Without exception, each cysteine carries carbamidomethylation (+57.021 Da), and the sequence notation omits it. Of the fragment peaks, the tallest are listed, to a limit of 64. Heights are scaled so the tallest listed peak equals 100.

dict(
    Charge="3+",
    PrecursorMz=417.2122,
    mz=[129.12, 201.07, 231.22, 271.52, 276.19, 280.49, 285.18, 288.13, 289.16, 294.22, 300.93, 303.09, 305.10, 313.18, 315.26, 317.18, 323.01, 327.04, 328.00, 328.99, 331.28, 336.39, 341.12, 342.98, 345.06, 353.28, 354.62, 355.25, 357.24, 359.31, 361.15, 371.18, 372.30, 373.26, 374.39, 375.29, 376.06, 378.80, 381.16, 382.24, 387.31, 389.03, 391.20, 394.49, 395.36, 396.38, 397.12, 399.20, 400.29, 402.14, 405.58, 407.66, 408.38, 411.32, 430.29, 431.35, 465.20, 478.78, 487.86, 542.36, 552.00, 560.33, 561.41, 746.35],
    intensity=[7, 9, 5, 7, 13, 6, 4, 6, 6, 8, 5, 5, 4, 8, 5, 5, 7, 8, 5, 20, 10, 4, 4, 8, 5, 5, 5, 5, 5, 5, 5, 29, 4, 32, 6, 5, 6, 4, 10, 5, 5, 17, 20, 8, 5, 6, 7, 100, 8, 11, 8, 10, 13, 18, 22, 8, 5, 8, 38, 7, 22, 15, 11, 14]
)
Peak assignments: 276.19 b2; 289.16 y2; 373.26 b3-H2O; 374.39 b3-H2O isotope; 391.20 b3; 402.14 y3; 411.32 p-H2O 3+; 430.29 y7 2+; 487.86 y8 2+
Ranking:
  KM[Oxidation]DQSLELNR | 60%
  KGEGLGKDGGGM[Oxidation]K | 10%
Measured neutral mass: 1248.615 Da

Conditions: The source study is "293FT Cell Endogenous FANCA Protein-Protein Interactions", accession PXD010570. The sample is from Homo sapiens. Sample conditions: strain: 293FT; material: cell lysate immunoprecipitate; extract: co-immunoprecipitation, in-gel tryptic digest. Fragment tolerance: 0.5 m/z.